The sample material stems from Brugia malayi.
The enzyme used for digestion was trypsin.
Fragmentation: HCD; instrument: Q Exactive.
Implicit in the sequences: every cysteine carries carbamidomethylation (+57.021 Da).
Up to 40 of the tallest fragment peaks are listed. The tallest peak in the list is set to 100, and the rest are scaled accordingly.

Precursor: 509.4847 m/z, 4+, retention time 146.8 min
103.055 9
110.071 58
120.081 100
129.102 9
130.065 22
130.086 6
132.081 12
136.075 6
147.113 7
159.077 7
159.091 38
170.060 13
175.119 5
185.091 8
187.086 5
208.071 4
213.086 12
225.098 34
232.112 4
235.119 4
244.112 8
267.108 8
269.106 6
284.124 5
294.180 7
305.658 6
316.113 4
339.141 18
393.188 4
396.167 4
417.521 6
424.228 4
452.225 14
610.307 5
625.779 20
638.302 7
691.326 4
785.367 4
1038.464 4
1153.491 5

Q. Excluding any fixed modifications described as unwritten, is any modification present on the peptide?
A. Modifications to report: none.

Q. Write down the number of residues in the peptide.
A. 16 amino acid residues.

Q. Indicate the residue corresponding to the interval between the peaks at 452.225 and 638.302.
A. Gap of 186.077 observed, consistent with residue mass 186.079 for tryptophan (W).

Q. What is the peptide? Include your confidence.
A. SHNLWFPDAEFMHEFK, confident, 99%

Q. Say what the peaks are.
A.
110.071,immonium H
120.081,immonium F
129.102,y1-H2O
130.086,y1-NH3
147.113,y1
159.091,immonium W
185.091,internal-PD-CO
213.086,internal-PD
225.098,b2
267.108,internal-HE
269.106,internal-MH
284.124,internal-PDA
294.180,y2
316.113,internal-DAE
339.141,b3
393.188,b6^2+
417.521,y10^3+
424.228,a4
452.225,b4
610.307,a5
625.779,y10^2+
638.302,b5
691.326,y5
785.367,b6
1038.464,y8
1153.491,y9